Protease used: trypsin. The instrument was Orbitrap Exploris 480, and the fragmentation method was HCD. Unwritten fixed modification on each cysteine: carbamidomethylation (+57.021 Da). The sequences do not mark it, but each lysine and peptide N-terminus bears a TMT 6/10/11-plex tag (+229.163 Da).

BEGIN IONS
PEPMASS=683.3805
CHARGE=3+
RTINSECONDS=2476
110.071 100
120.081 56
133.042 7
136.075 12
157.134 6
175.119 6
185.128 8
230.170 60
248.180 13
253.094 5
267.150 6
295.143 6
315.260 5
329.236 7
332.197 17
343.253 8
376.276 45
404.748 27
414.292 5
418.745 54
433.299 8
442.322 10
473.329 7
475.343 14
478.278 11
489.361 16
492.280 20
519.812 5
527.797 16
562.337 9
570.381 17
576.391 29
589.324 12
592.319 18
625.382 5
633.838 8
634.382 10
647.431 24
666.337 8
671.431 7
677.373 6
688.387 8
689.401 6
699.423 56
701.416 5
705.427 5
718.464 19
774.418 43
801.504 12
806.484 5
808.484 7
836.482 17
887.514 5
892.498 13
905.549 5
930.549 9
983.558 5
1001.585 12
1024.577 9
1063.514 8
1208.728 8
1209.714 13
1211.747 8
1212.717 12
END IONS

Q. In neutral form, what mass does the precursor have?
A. In daltons, 2047.120, from (m/z − 1.00728) × 3.

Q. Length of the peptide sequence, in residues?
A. Length: 14 residues.

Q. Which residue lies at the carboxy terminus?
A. Residue: lysine (K).

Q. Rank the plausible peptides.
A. VIQEHFAEM[Oxidation]AASLK
Reliability: firm

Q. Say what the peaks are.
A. Imm-H (110.071), Imm-F (120.081), intact tag (230.170), b1 (329.236), y1 (376.276), b5^2 (418.745), b2 (442.322), y2 (489.361), b6^2 (492.280), b7^2 (527.797), b3 (570.381), y3 (576.391), b8^2 (592.319), y4 (647.431), a4 (671.431), prec-H2O^3 (677.373), b4 (699.423), y5 (718.464), y6-CH4SO (801.504), a5 (808.484), b5 (836.482), y7-CH4SO (930.549), b6 (983.558), y8-CH4SO (1001.585)

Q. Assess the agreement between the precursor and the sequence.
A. A theoretical m/z of 683.3799 puts the error at +0.9 ppm.

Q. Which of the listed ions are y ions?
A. y1, y2, y3, y4 and y5.

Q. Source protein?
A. Collagen alpha-1(IX) chain (COL9A1, P20849), residues 769 to 782.

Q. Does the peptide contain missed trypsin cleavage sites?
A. No missed cleavages.